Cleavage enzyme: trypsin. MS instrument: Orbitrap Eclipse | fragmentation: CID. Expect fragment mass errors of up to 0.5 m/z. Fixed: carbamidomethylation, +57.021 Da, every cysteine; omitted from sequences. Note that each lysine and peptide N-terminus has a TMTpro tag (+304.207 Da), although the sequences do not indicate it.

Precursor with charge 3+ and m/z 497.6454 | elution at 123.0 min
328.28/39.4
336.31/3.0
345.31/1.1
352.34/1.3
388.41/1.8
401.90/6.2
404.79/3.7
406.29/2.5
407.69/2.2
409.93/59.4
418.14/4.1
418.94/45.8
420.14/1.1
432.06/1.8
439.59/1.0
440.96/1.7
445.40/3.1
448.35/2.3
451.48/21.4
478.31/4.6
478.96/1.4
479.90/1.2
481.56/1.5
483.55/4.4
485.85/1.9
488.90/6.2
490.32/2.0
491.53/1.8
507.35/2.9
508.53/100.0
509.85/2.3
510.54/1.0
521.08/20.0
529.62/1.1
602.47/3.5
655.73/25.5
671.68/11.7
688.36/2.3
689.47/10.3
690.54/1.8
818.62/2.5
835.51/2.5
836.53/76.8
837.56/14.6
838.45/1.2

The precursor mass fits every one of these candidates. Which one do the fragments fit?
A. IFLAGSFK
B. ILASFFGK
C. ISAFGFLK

B, ILASFFGK.

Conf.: 0.99
Explained peaks:
y3²⁺	328.28
b4-H2O²⁺	336.31
y4²⁺	401.90
b5-H2O²⁺	409.93
b1	418.14
b5²⁺	418.94
y5²⁺	445.40
y1	451.48
y2-H2O	490.32
y2	508.53
b7²⁺	521.08
b3	602.47
y3	655.73
b4	689.47
b4+i	690.54
b5-H2O	818.62
b5	836.53
b5+i	837.56